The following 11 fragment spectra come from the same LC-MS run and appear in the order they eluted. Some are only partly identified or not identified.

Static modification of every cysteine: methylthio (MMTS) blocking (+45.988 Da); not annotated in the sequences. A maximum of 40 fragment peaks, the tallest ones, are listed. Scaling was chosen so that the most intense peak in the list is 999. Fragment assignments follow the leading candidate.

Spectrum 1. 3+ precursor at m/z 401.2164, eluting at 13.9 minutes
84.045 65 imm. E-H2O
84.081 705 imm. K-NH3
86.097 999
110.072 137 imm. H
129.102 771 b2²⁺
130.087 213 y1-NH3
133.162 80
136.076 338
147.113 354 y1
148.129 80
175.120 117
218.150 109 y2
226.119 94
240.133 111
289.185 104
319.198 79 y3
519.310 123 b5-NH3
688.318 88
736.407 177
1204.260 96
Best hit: KKHAAEM[Oxidation]ATAK
Match confidence: good
Chemical formula: C50H88N16O16S
Calculated monoisotopic mass: 1200.6285 Da
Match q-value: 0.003

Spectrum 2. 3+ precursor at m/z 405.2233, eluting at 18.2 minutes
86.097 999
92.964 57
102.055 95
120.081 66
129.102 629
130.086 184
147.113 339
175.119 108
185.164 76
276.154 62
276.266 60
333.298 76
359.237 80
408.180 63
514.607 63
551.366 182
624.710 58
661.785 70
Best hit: none found

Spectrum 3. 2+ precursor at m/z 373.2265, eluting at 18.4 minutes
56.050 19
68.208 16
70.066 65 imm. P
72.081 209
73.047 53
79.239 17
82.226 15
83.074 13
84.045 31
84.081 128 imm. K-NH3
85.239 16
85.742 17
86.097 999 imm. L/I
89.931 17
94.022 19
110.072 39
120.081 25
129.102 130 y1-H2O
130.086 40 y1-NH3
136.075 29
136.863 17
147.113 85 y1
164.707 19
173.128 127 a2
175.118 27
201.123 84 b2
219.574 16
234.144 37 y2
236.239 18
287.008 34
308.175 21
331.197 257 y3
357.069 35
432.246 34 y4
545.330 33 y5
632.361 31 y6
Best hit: LSLTPSK
Match confidence: good
Chemical formula: C33H60N8O11
Calculated monoisotopic mass: 744.4382 Da
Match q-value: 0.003

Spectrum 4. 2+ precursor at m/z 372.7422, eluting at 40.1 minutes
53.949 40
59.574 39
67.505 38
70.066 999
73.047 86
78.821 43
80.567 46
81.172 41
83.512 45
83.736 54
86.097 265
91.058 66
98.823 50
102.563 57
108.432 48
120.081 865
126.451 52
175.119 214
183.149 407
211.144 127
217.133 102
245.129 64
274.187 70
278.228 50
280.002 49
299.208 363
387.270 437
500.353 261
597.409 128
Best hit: unknown

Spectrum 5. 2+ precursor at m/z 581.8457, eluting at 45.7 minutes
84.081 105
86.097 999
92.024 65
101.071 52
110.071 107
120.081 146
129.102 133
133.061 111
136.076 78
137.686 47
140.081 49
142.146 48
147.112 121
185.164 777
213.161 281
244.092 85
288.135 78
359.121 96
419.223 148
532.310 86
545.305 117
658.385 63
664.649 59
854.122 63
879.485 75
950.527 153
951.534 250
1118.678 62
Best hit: no reliable match

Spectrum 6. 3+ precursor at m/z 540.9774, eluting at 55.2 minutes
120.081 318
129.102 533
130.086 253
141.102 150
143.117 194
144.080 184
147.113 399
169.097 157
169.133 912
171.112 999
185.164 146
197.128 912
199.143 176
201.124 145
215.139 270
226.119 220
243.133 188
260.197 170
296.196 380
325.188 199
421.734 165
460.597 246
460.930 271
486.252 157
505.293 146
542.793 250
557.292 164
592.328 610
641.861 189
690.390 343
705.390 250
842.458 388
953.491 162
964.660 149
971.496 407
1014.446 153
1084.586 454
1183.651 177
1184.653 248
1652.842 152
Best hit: no peptide assigned

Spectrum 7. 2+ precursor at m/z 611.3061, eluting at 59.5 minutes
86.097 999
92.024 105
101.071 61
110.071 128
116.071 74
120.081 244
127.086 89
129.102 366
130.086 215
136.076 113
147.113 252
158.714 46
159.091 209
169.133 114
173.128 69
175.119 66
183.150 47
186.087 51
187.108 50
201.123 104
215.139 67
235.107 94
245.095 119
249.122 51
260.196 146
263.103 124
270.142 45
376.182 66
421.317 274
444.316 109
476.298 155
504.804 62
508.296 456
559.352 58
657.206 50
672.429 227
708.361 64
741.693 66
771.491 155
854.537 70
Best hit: not identified

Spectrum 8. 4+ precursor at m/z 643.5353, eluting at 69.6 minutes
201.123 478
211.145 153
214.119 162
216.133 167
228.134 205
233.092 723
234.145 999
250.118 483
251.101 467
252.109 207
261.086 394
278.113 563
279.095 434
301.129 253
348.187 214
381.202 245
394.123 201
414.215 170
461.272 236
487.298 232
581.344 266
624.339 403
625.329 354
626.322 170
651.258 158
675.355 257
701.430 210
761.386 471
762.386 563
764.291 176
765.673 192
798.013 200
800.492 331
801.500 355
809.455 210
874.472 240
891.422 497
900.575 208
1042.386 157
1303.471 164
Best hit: unknown

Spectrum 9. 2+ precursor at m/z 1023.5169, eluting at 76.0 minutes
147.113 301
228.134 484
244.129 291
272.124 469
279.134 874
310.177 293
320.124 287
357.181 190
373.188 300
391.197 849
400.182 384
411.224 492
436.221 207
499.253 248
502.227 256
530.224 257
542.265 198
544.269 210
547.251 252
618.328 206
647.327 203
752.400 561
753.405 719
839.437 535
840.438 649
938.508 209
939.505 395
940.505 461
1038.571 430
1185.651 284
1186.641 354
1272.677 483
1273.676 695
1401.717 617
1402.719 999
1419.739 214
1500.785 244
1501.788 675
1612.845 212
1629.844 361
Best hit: unidentified

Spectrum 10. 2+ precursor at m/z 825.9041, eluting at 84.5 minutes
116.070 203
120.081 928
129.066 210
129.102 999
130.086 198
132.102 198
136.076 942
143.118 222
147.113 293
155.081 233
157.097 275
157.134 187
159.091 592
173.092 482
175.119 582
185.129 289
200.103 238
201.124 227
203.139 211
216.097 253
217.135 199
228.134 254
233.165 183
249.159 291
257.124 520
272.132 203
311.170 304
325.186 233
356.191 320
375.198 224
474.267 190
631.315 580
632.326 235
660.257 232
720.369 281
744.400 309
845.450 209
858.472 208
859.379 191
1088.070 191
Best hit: no confident match

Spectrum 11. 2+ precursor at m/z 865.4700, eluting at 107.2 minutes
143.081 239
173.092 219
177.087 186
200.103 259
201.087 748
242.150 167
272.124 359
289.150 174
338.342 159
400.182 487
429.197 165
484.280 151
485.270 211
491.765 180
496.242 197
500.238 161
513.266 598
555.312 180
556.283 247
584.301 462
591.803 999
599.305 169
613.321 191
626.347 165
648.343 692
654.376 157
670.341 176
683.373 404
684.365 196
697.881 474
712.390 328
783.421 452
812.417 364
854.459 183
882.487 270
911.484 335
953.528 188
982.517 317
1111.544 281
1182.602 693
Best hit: unidentified

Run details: Organism of origin: Diaphorina citri. Cleavage enzyme: trypsin. The instrument was Q Exactive.